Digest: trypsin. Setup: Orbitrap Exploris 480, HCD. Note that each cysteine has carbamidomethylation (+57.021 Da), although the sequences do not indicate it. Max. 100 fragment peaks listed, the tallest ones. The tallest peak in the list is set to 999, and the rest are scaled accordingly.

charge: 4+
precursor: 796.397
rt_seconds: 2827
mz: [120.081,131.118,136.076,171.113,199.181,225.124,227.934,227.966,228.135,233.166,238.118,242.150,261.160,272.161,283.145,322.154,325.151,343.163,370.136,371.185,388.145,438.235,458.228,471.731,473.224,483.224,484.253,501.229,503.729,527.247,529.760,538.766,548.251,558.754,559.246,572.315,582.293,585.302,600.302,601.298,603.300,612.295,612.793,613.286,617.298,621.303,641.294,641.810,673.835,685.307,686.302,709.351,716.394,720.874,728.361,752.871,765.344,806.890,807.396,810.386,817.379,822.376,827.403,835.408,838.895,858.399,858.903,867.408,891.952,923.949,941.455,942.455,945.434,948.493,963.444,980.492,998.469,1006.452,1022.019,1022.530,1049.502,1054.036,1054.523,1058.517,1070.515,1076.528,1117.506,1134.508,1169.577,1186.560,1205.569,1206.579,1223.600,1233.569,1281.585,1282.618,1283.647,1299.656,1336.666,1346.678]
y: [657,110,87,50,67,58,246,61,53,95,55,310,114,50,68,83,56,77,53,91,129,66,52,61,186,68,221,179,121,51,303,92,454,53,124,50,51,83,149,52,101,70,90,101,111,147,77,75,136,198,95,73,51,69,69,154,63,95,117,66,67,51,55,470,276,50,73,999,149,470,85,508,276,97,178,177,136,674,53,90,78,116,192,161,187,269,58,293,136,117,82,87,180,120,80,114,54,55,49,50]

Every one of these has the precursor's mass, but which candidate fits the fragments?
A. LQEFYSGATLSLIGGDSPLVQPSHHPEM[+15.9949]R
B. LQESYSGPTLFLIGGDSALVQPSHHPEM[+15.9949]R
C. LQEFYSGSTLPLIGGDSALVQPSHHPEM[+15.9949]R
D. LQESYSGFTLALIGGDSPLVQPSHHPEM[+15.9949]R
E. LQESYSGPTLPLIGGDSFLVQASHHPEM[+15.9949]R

B, peptide LQESYSGPTLFLIGGDSALVQPSHHPEM[+15.9949]R.

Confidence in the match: 99%
Ions assigned: 322.154 = y2, 548.251 = y4, 685.307 = y5, 343.163 = y5²⁺, 822.376 = y6, 1006.452 = y8, 503.729 = y8²⁺, 1134.508 = y9, 1233.569 = y10, 617.298 = y10²⁺, 1346.678 = y11, 673.835 = y11²⁺, 709.351 = y12²⁺, 752.871 = y13²⁺, 810.386 = y14²⁺, 838.895 = y15²⁺, 867.408 = y16²⁺, 923.949 = y17²⁺, 980.492 = y18²⁺, 1054.036 = y19²⁺, 242.150 = b2, 458.228 = b4, 765.344 = b7, 963.444 = b9, 1076.528 = b10, 1223.600 = b11, 1336.666 = b12, 484.253 = y4-CH4SO, 942.455 = y8-CH4SO, 471.731 = y8-CH4SO²⁺, 1070.515 = y9-CH4SO, 1117.506 = y9-NH3, 558.754 = y9-H2O²⁺, 559.246 = y9-NH3²⁺, 1169.577 = y10-CH4SO, 720.874 = y13-CH4SO²⁺, 835.408 = y16-CH4SO²⁺, 858.399 = y16-H2O²⁺, 858.903 = y16-NH3²⁺, 891.952 = y17-CH4SO²⁺, 948.493 = y18-CH4SO²⁺, 225.124 = b2-NH3, 945.434 = b9-H2O, 1058.517 = b10-H2O, 1205.569 = b11-H2O, 1206.579 = b11-NH3, 171.113 = int(IG), 228.135 = int(VQ), 233.166 = int(LF-CO), 261.160 = int(LF), 272.161 = int(SAL), 120.081 = immonium F, 136.076 = immonium Y